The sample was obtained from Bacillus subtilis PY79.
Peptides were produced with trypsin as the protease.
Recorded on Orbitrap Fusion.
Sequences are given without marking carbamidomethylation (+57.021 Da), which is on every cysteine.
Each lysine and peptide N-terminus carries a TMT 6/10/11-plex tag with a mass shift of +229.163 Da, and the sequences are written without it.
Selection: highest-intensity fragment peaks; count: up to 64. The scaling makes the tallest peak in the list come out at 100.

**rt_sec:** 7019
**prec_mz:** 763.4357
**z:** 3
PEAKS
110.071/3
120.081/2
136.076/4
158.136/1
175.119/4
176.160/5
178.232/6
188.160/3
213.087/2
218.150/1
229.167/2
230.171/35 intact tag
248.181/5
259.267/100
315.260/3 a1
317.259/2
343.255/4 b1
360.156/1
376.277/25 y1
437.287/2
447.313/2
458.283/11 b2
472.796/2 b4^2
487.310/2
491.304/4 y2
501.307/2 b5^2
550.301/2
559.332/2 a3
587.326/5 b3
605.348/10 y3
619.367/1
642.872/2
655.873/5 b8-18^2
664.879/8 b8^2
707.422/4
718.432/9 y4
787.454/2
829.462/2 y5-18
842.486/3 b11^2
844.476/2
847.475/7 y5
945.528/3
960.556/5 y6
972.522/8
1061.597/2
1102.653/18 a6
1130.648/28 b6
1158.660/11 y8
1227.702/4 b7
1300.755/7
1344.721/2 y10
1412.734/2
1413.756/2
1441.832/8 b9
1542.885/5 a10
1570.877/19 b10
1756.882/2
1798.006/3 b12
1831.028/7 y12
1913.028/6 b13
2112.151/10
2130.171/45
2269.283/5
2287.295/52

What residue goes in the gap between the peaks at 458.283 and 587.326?
The peaks are 129.043 apart, matching glutamate (E) with residue mass 129.043.

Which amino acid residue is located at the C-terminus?
K, that is, lysine.

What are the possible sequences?
LDEKGEPTLELNDK
Probability correct: 99%

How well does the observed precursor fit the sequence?
We calculate m/z 763.4366, so the error is -1.2 ppm.

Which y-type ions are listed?
y1, y2, y3, y4, y5, y6, y8, y10 and y12.

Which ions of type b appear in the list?
b1, b2, b3, b4, b5, b6, b7, b8, b9, b10, b11, b12 and b13.